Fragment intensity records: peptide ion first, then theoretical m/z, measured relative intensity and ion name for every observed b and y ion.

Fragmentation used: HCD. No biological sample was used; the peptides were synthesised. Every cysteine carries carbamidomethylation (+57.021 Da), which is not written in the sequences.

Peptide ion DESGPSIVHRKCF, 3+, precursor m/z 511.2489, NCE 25
166.086 32 y1
245.077 227 b2
326.117 8 y2
332.109 30 b3
423.724 13 y6^2+
480.266 11 y7^2+
523.782 7 y8^2+
572.308 133 y9^2+
600.819 265 y10^2+
610.313 7 y4
644.335 999 y11^2+
708.856 14 y12^2+
747.372 17 y5
846.440 19 y6

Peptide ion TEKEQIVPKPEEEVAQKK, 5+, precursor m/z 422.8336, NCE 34
147.113 733 y1
231.098 161 b2
237.655 101 y4^2+
275.208 999 y2
287.190 79 y5^2+
308.650 42 b5^2+
353.189 131 y9^3+
359.193 80 b3
365.193 50 b6^2+
403.266 205 y3
428.238 195 y11^3+
474.303 830 y4
488.235 171 b4
529.280 869 y9^2+
573.372 229 y5
575.827 40 b10^2+
593.327 194 y10^2+
616.294 290 b5
641.854 247 y11^2+
691.388 43 y12^2+
702.414 138 y6
729.378 189 b6
828.446 42 b7
831.457 265 y7
960.500 113 y8
1057.552 507 y9

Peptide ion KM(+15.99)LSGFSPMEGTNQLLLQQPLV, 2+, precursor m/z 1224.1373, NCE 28
231.170 115 y2
328.223 999 y3
456.282 319 y4
584.340 122 y5
680.344 146 b6
697.424 75 y6
762.845 80 b14^2+
767.376 261 b7
819.387 121 b15^2+
875.929 178 b16^2+
932.471 121 b17^2+
996.500 146 b18^2+
1060.529 257 b19^2+
1124.511 101 b10

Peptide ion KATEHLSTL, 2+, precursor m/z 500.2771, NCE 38
132.102 344 y1
200.139 68 b2
233.150 399 y2
340.690 114 b6^2+
384.206 162 b7^2+
430.230 71 b4
567.289 999 b5
680.373 175 b6
767.405 79 b7
871.452 73 y8

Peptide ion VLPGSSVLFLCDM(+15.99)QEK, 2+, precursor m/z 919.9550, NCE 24
147.113 13 y1
213.160 41 b2
276.155 9 y2
367.234 4 b4
404.214 7 y3
454.266 6 b5
541.298 51 b6
551.249 18 y4
640.366 33 b7
666.276 23 y5
753.451 31 b8
813.879 999 y14^2+
826.307 88 y6
870.421 24 y15^2+
900.519 23 b9
939.391 77 y7
1013.603 11 b10
1086.459 107 y8
1199.543 99 y9
1298.612 19 y10
1385.644 19 y11
1472.676 6 y12
1529.697 10 y13
1563.755 6 b14
1626.750 36 y14

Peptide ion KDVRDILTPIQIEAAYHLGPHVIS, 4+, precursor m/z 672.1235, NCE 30
106.050 642 y1
110.071 858 imm(H)
219.134 828 y2
420.751 406 b7^2+
471.274 884 b8^2+
519.801 820 b9^2+
547.293 321 y10^2+
576.343 465 b10^2+
582.318 896 y16^3+
616.000 227 y17^3+
640.372 513 b11^2+
653.695 999 y18^3+
696.914 352 b12^2+
703.875 308 y13^2+
722.420 274 y7
767.904 595 y14^2+
790.097 438 b21^3+
832.473 307 b15^2+
840.494 378 b7
872.973 753 y16^2+
941.541 844 b8

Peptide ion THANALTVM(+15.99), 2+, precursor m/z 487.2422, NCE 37
166.053 999 y1
239.114 336 b2
248.119 6 b5^2+
265.122 191 y2
304.661 8 b6^2+
310.151 166 b3
355.185 22 b7^2+
366.169 12 y3
404.719 19 b8^2+
424.194 126 b4
495.231 348 b5
608.315 114 b6
664.333 8 y6
709.363 54 b7
808.431 5 b8

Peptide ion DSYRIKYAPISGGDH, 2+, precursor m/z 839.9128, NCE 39
156.077 999 y1
203.066 18 b2
271.104 190 y2
328.125 91 y3
366.130 19 b3
385.147 167 y4
472.179 288 y5
499.259 19 b8^2+
522.231 148 b4
547.785 11 b9^2+
585.263 22 y6
635.315 22 b5
682.315 108 y7
753.353 33 y8
762.378 7 b14^2+
763.410 75 b6
782.399 6 y14^2+
916.416 11 y9
926.473 52 b7
997.510 78 b8
1044.511 9 y10
1094.563 14 b9
1207.647 21 b10
1294.679 11 b11
1351.700 10 b12
1408.722 37 b13
1523.749 70 b14